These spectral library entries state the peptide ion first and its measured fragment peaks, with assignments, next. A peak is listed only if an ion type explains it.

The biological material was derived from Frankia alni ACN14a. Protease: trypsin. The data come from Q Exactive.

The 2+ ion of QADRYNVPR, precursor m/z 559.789
	550.783: 100 precursor-H2O 2+
	402.727: 63 y6 2+
	175.119: 55 y1
	255.145: 43 y2-NH3
	272.172: 32 y2
	847.403: 26 b7
	819.411: 20 a7
	648.344: 19 y5
	112.087: 16 R-NH3 immonium
	485.283: 13 y4
	748.339: 10 b6
	158.092: 9 y1-NH3
	371.239: 8 y3
	101.071: 8 a1
	172.108: 8 a2
	902.444: 8 y7-NH3
	973.483: 7 y8-NH3
	944.456: 7 b8
	157.108: 7 y1-H2O
	830.382: 7 b7-NH3
	84.045: 5 Q-NH3 immonium
	394.214: 5 y6-NH3 2+
	731.308: 3 b6-NH3
	200.102: 2 b2
	829.398: 2 b7-H2O
	374.671: 2 b6 2+
	468.255: 2 y4-NH3
	183.076: 2 b2-NH3
	176.120: 2 y1 iso1
	136.076: 2 Y immonium
	297.118: 2 b3-H2O
	471.236: 2 b4
	415.201: 2 b7-H2O 2+
	182.092: 2 b2-H2O
P(correct): 99%